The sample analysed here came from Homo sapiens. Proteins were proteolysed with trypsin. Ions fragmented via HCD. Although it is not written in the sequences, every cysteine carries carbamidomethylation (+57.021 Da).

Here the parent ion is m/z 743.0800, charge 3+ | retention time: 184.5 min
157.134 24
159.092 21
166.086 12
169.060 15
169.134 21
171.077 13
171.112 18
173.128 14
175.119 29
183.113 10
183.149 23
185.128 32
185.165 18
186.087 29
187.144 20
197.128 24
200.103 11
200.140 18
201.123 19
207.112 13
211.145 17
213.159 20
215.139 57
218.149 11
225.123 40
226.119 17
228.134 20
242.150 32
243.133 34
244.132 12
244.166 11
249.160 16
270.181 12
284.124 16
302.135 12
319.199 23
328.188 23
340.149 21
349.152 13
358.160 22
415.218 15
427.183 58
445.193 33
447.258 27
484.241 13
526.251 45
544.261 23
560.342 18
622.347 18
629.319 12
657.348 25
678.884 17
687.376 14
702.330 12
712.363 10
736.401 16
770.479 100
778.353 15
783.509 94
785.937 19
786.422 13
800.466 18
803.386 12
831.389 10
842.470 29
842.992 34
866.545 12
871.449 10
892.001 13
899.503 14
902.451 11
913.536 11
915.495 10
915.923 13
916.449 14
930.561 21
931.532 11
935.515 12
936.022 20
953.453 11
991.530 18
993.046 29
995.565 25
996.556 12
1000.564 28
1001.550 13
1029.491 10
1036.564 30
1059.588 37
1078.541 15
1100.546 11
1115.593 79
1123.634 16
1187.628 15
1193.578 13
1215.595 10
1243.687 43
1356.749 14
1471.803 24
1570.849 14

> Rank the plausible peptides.
[Acetyl]-ISDSVLVDIKDTEPLIQTAK
Confidence: almost certain, 99%

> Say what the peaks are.
183.15 (internal PL-CO), 185.17 (internal VL-CO), 200.14 (y2-H2O), 201.12 (y2-NH3), 211.15 (internal PL), 213.16 (internal VL), 215.14 (a2), 218.15 (y2), 225.12 (b2-H2O), 242.15 (internal IQ), 243.13 (b2), 284.12 (internal DSV-H2O), 302.14 (internal DSV), 319.20 (y3), 328.19 (internal LVD), 340.15 (b3-H2O), 358.16 (b3), 415.22 (internal DSVL), 427.18 (b4-H2O), 445.19 (b4), 447.26 (y4), 526.25 (b5-H2O), 544.26 (b5), 560.34 (y5), 622.35 (y11²⁺), 657.35 (b6), 678.88 (y12²⁺), 736.40 (y13²⁺), 770.48 (y7), 785.94 (y14²⁺), 842.47 (y15²⁺), 871.45 (b8), 892.00 (y16²⁺), 899.50 (y8), 935.52 (y17²⁺), 936.02 (y17²⁺ iso1), 993.05 (y18²⁺), 1000.56 (y9), 1036.56 (y19²⁺), 1115.59 (y10), 1243.69 (y11), 1356.75 (y12), 1471.80 (y13), 1570.85 (y14)

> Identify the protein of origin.
T-complex protein 1 subunit epsilon (CCT5, P48643), residues 151 to 170.